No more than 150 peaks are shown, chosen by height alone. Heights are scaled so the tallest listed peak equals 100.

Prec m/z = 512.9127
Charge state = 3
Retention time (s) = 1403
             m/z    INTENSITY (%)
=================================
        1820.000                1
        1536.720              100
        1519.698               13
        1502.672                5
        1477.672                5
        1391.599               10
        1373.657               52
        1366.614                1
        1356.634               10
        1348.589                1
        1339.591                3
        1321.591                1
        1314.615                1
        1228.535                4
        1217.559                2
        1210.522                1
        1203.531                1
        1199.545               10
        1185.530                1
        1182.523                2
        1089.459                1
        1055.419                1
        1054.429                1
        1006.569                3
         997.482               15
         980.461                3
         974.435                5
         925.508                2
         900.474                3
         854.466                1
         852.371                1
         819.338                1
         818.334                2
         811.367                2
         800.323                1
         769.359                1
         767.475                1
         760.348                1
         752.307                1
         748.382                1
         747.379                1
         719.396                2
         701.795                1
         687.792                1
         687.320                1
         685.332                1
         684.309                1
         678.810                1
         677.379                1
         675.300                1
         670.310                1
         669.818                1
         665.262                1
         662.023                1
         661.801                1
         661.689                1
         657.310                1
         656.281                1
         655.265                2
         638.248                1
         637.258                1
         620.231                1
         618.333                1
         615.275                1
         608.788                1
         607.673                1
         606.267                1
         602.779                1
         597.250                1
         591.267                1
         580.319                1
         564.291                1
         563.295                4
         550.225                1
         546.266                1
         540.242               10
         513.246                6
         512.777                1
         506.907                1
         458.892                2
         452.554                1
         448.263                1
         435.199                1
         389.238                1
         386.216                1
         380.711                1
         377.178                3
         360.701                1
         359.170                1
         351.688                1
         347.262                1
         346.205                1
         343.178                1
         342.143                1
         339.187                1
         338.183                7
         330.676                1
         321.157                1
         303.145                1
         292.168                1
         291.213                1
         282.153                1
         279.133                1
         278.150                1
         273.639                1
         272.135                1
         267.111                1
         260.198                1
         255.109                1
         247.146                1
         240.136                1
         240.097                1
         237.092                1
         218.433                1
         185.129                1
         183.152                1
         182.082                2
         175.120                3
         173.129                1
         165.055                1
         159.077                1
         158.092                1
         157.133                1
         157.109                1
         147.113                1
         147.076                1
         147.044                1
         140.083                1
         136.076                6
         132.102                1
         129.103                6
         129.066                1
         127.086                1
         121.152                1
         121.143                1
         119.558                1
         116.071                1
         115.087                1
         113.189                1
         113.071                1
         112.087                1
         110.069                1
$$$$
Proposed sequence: KYRDRYDSDRY
Probability: 99%
Other candidates: none
Molecular formula: C66H97N21O22; Calculated monoisotopic mass: 1535.7117 Da; Explained intensity: 57%; From protein: Eukaryotic translation initiation factor 4B (EIF4B, P23588); Residues: 223-233; Order not fixed by the main ion series: K1-Y2, S8-D9
Annotated peaks: 1536.72 = prec, 997.48 = b7, 1199.55 = b9, 1391.60 = y10-NH3, 540.24 = y4, 338.18 = y2, 136.08 = immonium Y, 974.44 = y7, 1228.54 = y9-NH3, 563.30 = b4, 980.46 = b7-NH3, 1182.52 = b9-NH3, 655.27 = y5, 818.33 = y6, 719.40 = b5, 182.08 = y1, 506.91 = prec-H2O(3+), 1089.46 = y8, 112.09 = immonium R-NH3, 321.16 = y2-NH3, 637.26 = y5-H2O, 435.20 = y3-H2O, 448.26 = b3, 638.25 = y5-NH3, 669.82 = b10-NH3(2+), 546.27 = b4-NH3, 550.23 = int DRYD, 359.17 = int SDR, 591.27 = b9-H2O(2+), 351.69 = b5-NH3(2+), 819.34 = y6 iso1, 273.64 = b4-NH3(2+), 292.17 = b2, 800.32 = y6-H2O, 282.15 = b4(2+), 339.19 = y2 iso1

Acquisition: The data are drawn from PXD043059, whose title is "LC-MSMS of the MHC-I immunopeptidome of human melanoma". Source species: Homo sapiens. Recorded for this sample: extract: MHC class I immunoprecipitated peptides. The peptides were measured without protease digestion. Recorded on orbitrap.